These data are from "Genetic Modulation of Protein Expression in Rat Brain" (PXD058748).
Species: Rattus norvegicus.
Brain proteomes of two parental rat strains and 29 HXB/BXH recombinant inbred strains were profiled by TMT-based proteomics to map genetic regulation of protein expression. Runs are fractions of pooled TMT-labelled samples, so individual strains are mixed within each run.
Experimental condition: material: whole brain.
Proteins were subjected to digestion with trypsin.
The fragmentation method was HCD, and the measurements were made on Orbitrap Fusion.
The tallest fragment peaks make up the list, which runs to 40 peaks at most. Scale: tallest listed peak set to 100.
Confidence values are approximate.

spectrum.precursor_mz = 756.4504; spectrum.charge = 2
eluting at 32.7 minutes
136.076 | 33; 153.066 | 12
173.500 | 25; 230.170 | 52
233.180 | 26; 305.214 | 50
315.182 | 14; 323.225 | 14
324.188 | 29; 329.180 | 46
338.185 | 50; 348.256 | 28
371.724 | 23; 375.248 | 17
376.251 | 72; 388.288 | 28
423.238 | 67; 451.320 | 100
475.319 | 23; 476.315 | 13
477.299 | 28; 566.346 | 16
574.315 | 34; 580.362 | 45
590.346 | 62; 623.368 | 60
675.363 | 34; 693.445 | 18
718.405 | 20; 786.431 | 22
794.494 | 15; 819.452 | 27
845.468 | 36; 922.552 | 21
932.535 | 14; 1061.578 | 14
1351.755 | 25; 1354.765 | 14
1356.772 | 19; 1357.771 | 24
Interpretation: (tmtpro)-AVDQTIEK(tmtpro)
How sure: almost certain
Modified residues: a TMTpro tag on the N-terminus and a TMTpro tag on K8; Mass error: +0.7 ppm; Share of listed intensity explained: 40%; Bonds covered: 7 of 7; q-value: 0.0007; Protein's organism: Rattus norvegicus; Precursor neutral mass: 1510.886 Da; Order taken from the database: none
Interpreted peaks: 451.320: y1; 376.251: b1; 590.346: b3; 305.214: intact tag; 580.362: y2; 348.256: a1; 819.452: b5; 475.319: b2; 922.552: y5; 718.405: b4; 693.445: y3; 794.494: y4; 1061.578: b7; 932.535: b6